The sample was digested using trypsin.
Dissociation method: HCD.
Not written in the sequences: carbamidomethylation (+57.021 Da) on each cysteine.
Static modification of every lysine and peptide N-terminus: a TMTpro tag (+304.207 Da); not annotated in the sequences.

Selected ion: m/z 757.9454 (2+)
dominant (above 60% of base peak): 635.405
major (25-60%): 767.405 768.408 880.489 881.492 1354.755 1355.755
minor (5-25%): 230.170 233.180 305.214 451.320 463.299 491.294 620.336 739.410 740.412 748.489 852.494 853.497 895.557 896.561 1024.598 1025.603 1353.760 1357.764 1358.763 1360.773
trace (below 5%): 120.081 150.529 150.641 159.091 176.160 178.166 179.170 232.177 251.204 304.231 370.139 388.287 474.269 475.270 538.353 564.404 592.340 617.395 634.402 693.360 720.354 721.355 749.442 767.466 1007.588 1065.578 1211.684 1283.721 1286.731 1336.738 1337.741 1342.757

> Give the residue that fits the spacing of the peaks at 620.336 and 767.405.
The gap comes to 147.069. The residue that fits is phenylalanine (F), residue mass 147.068.

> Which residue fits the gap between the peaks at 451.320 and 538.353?
The gap equals 87.033 and corresponds to serine (S), which has a residue mass of 87.032.

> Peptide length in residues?
It has 7 residues.

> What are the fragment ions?
  120.081 immonium F
  159.091 immonium W
  305.214 cleaved tag
  451.320 y1
  463.299 a1
  491.294 b1
  538.353 y2
  592.340 a2
  617.395 y3-H2O
  620.336 b2
  635.405 y3
  739.410 a3
  748.489 y4
  767.405 b3
  852.494 a4
  880.489 b4
  895.557 y5
  1024.598 y6

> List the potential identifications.
WEFIPSK (confidence 0.99)

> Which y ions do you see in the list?
y1, y2, y3, y4, y5 and y6.

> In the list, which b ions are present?
b1, b2, b3 and b4.

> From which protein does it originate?
V-type proton ATPase catalytic subunit A (Atp6v1a, P50516), residues 133 to 139.